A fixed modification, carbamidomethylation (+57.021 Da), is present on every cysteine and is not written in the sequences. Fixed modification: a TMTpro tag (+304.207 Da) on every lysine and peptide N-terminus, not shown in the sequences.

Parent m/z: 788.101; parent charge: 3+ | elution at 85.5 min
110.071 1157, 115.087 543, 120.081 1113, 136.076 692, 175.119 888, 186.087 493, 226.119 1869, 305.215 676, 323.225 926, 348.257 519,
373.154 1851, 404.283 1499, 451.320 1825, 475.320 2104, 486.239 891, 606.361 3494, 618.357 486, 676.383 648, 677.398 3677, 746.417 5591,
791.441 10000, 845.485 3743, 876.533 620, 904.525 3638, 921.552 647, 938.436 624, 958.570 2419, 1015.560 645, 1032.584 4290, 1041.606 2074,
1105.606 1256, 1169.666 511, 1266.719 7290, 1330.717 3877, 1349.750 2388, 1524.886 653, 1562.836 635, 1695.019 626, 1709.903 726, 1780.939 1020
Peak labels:
  175.119 y1 +R
  618.357 y6
  746.417 y8 +AG
  845.485 y9 +V
  958.570 y10 +L
  1105.606 y11 +M[+15.9949]
  1330.717 y13 +PQ
  404.283 b1 +V
  475.320 b2 +A
  606.361 b3 +M
  677.398 b4 +A
  791.441 b5 +N
  904.525 b6 +I
  1032.584 b7 +Q
  1041.606 y11-CH4SO
  1169.666 y12-CH4SO
  1266.719 y13-CH4SO
  1015.560 b7-NH3
  876.533 a6
  186.087 internal AN
  226.119 internal QP
  373.154 internal PQM[+15.9949]
  486.239 internal PQM[+15.9949]L
  305.215 intact tag
Interpretation: VAMANIQPQM[+15.9949]LVAGATSIAR
Certainty: 99%
Modifications: oxidation on M10 | Theoretical neutral mass: 2361.2833 Da | Bond coverage: 13 of 19 | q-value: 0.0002 | Protein match: Vinculin (Vcl, P85972) | Protein's organism: Rattus norvegicus | Neutral mass: 2361.281 Da | Residues the ladder does not order: P8-Q9, A13-G14, A15-A19

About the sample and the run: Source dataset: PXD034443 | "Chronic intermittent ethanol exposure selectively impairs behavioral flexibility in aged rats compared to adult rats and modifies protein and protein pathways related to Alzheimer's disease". Material from Rattus norvegicus was analysed. The protease used was trypsin. The instrument in this experiment was Q Exactive HF.